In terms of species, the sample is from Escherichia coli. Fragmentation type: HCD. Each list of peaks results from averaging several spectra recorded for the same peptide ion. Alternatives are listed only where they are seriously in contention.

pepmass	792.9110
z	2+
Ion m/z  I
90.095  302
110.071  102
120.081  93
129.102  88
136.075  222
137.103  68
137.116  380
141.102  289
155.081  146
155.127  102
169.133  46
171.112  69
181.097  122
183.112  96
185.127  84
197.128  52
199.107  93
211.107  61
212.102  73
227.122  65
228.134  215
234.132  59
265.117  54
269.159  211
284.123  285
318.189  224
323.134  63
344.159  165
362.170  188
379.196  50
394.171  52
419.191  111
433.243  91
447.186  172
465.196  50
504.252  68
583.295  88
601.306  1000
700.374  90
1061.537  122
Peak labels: y1 +K[Label:13C(6)15N(2)] (155.13); y2 +Y (318.19); y4 +GE (504.25); y5 +P (601.31); y6 +V (700.37); y9 +PTY (1061.54); b2 +IN (228.13); y1-H2O (137.12); y5-H2O (583.30); b2-NH3 (211.11); b4-NH3 (379.20); int. PGE (284.12); int. PTY-H2O (344.16); int. PTY (362.17); int. PGEY (447.19); immonium Y (136.08)
Leading candidate: INPAGAPTYVPGEYK[Label:13C(6)15N(2)] [0.99]
Mods: a heavy SILAC label on K15 | Share of listed intensity explained: 58% | Cleavages seen: 7 of 14 | Protein: Trigger factor (tig, P0A850)